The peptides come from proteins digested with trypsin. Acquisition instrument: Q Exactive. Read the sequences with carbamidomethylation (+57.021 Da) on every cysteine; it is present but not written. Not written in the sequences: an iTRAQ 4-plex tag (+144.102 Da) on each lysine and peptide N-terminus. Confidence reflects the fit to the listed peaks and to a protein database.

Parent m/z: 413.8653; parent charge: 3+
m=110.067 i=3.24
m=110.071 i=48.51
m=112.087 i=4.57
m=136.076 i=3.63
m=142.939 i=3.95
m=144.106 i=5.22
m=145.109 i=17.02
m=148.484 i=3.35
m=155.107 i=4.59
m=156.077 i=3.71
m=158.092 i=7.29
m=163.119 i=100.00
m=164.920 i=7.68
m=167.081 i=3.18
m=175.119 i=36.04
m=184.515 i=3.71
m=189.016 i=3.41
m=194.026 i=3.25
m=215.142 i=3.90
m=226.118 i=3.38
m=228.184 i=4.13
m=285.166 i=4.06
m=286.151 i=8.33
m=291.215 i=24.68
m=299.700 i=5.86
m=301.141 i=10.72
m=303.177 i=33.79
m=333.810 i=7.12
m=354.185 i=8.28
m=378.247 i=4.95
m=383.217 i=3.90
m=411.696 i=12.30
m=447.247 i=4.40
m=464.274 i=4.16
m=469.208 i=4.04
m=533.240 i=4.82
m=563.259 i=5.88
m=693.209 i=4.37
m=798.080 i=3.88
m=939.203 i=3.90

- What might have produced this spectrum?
  YRQDDDQR
Posterior probability: 99%

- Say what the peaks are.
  {"112.087": "immonium R-NH3", "136.076": "immonium Y", "145.109": "whole tag", "158.092": "y1-NH3", "175.119": "y1", "285.166": "y2-H2O", "286.151": "y2-NH3", "303.177": "y2", "354.185": "b4++", "411.696": "b5++", "447.247": "b2-NH3", "464.274": "b2", "469.208": "b6++"}

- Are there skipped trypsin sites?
  Cleavage was missed after R2, for a total of 1.

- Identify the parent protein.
  Staphylococcal nuclease domain-containing protein 1 (Snd1, Q78PY7), residues 465 to 472.

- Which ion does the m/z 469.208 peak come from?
  The peak at m/z 469.208 is assigned to b6++, which represents the first 6 residues (YRQDDD), charge 2+.

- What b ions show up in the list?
  b2, b4, b5 and b6.